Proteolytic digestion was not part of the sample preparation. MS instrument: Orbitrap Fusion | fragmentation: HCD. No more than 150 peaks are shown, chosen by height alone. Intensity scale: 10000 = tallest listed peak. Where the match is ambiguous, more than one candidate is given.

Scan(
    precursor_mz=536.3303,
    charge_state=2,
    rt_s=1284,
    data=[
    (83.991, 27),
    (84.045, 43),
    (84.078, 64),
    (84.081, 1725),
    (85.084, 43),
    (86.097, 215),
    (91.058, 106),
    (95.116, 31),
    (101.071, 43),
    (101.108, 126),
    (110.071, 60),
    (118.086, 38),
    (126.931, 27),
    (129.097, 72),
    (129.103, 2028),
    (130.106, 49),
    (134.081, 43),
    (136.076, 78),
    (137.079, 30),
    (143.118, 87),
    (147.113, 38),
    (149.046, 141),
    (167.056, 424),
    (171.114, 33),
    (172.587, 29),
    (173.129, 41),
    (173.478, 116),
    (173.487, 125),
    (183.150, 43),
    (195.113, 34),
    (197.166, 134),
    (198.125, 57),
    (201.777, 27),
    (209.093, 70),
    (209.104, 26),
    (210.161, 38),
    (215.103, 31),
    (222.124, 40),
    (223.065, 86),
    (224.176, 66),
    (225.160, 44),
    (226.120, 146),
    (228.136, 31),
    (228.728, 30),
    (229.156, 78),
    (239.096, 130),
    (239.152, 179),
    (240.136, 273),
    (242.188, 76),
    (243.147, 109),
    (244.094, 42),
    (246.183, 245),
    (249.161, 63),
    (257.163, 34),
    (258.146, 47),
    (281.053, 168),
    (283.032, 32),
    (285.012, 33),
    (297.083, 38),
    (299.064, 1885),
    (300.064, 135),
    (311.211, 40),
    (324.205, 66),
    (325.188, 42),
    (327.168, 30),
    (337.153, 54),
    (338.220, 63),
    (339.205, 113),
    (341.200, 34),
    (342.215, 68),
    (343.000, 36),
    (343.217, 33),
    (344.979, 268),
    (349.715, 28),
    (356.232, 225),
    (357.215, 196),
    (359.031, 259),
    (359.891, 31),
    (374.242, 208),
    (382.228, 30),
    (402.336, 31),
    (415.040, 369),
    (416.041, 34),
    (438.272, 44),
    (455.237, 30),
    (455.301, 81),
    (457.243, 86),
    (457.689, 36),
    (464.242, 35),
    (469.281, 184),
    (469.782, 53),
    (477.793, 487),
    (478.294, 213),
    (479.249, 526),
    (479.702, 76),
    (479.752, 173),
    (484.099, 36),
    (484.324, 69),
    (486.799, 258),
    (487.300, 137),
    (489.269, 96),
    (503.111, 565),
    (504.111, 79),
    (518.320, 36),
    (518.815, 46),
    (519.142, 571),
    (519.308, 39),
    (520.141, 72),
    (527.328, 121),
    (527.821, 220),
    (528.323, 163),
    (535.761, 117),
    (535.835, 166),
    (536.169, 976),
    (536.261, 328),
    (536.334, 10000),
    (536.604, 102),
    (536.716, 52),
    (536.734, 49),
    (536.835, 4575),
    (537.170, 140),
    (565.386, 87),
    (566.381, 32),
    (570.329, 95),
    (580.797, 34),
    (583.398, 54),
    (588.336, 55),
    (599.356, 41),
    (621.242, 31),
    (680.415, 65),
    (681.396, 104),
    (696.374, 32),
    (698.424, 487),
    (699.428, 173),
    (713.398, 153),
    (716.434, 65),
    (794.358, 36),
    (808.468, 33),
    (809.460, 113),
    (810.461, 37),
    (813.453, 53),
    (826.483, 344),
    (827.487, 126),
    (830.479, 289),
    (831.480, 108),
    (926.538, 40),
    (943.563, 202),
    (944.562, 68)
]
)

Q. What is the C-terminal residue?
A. Valine (V).

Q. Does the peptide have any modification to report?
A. Nope.

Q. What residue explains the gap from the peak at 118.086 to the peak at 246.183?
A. Spacing 128.097 -> lysine (K), residue mass 128.095.

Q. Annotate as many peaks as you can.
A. 84.05: Imm-Q-NH3 | 84.08: Imm-K-NH3 | 85.08: Imm-K-NH3 M+1 | 86.10: Imm-L/I | 101.07: Imm-Q | 101.11: a1 | 118.09: y1 | 224.18: b2-H2O | 225.16: b2-NH3 | 229.16: y2-NH3 | 242.19: b2 | 246.18: y2 | 338.22: b3-H2O | 339.21: b3-NH3 | 341.20: b6-NH3++ | 342.22: int. NKV | 343.22: int. NKV M+1 | 349.72: b6++ | 356.23: b3 | 357.22: y3-NH3 | 374.24: y3 | 455.30: int. LNKV | 457.24: int. NKVD | 469.28: b8-NH3++ | 469.78: b8-NH3++ M+1 | 477.79: b8++ | 478.29: b8++ M+1 | 484.32: b4 | 489.27: y4 | 527.33: p-H2O++ | 527.82: p-NH3++ | 528.32: p-NH3++ M+1 | 536.33: p++ | 565.39: b5-H2O | 570.33: y5-H2O | 583.40: b5 | 588.34: y5 | 680.42: b6-H2O | 681.40: b6-NH3 | 698.42: b6 | 699.43: b6 M+1 | 716.43: y6 | 808.47: b7-H2O | 809.46: b7-NH3 | 810.46: b7-NH3 M+1 | 813.45: y7-NH3 | 826.48: b7 | 827.49: b7 M+1 | 830.48: y7 | 831.48: y7 M+1 | 926.54: y8-NH3 | 943.56: y8 | 944.56: y8 M+1

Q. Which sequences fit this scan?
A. KLNKVDQKV (99%)

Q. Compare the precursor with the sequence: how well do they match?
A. The calculated m/z is 536.3297, so the error is +1.2 ppm.

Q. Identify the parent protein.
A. tRNA (guanine(37)-N(1))-methyltransferase (TRMT5, Q32P41), residues 341 to 349.

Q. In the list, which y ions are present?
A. y1, y2, y3, y4, y5, y6, y7 and y8.

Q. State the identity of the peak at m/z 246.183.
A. The peak at m/z 246.183 is the ion y2, which here means the last 2 residues (KV), charge 1+.